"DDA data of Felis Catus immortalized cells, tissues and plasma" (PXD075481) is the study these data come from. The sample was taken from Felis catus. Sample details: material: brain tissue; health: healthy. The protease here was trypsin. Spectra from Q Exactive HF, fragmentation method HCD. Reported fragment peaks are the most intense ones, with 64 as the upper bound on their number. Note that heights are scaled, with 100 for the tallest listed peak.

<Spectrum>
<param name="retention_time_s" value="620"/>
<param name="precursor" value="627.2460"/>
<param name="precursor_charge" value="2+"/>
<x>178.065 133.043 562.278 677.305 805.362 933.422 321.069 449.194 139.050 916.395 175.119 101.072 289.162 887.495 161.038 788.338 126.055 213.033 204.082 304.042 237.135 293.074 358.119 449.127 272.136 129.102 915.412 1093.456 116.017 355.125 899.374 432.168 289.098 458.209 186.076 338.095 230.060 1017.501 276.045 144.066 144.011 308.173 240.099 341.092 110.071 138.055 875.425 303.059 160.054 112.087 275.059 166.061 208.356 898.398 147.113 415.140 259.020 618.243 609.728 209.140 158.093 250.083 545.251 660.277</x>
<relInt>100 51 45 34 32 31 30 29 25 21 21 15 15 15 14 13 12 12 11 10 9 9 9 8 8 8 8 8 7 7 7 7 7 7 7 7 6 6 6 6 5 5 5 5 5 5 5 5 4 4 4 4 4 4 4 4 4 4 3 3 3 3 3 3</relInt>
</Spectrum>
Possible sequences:
  C(cam)C(cam)QQDLC(cam)NR: firm, 99%
PTMs: carbamidomethylation on C1, carbamidomethylation on C2 and carbamidomethylation on C7 | Mass error: +2.2 ppm | Explained intensity: 54% | Bond coverage: 8 of 8 | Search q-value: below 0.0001 | Protein match: MAC-inhibitory protein (A0ABI7Z4G5) | Location: 84-92 | Species: Felis catus
Ions assigned:
101.07 → immonium Q
112.09 → immonium R-NH3
133.04 → a1
158.09 → y1-NH3
175.12 → y1
272.14 → y2-NH3
289.10 → internal C(cam)Q
289.16 → y2
293.07 → a2
303.06 → b2-H2O
321.07 → b2
432.17 → y3-NH3
449.13 → b3
449.19 → y3
458.21 → y7-H2O++
545.25 → y4-NH3
562.28 → y4
618.24 → precursor-H2O++
660.28 → y5-NH3
677.31 → y5
788.34 → y6-NH3
805.36 → y6
915.41 → y7-H2O
916.40 → y7-NH3
933.42 → y7
1093.46 → y8